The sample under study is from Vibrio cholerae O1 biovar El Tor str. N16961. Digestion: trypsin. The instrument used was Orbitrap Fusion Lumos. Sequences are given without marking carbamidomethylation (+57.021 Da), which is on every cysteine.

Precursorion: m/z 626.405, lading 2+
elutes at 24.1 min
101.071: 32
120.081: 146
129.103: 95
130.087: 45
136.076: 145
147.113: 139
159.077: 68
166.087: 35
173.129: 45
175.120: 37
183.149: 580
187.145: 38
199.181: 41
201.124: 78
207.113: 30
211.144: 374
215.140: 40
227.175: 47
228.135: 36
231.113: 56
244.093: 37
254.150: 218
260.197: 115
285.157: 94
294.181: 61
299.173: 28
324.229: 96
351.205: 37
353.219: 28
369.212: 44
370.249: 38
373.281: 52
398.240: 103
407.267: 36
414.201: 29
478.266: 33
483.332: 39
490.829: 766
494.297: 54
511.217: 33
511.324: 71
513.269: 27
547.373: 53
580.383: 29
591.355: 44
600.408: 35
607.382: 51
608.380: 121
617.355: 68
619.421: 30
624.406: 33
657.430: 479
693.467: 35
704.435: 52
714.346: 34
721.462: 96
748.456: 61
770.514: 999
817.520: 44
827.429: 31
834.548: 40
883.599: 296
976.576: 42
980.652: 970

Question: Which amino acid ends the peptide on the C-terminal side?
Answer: It is lysine (K).

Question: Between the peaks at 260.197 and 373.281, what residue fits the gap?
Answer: They sit 113.084 apart, and that matches leucine or isoleucine (L/I) (residue mass 113.084).

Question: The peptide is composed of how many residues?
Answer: 12 residues in total.

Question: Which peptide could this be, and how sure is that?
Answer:
  ASLPILGNLLLK, probability 99%

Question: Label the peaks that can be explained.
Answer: 129.103 [y_1-H2O] | 130.087 [y_1-NH3] | 147.113 [y_1] | 159.077 [b_2] | 173.129 [internal SL-CO] | 183.149 [internal LP-CO] | 199.181 [internal IL-CO] | 201.124 [internal SL] | 211.144 [internal LP] | 227.175 [internal IL] | 228.135 [internal NL] | 254.150 [b_3-H2O] | 260.197 [y_2] | 285.157 [internal LGN] | 324.229 [internal LPI] | 351.205 [b_4-H2O] | 369.212 [b_4] | 373.281 [y_3] | 398.240 [internal ILGN] | 490.829 [y_9^2] | 547.373 [y_10^2] | 600.408 [y_5] | 608.380 [internal PILGNL] | 657.430 [y_6] | 770.514 [y_7] | 883.599 [y_8] | 980.652 [y_9]
Probable co-eluting peptide: QFDIEVIIFK (2+), giving 294.181 [y_2] | 407.267 [y_3] | 619.421 [y_5] | 748.456 [y_6] | 976.576 [y_8]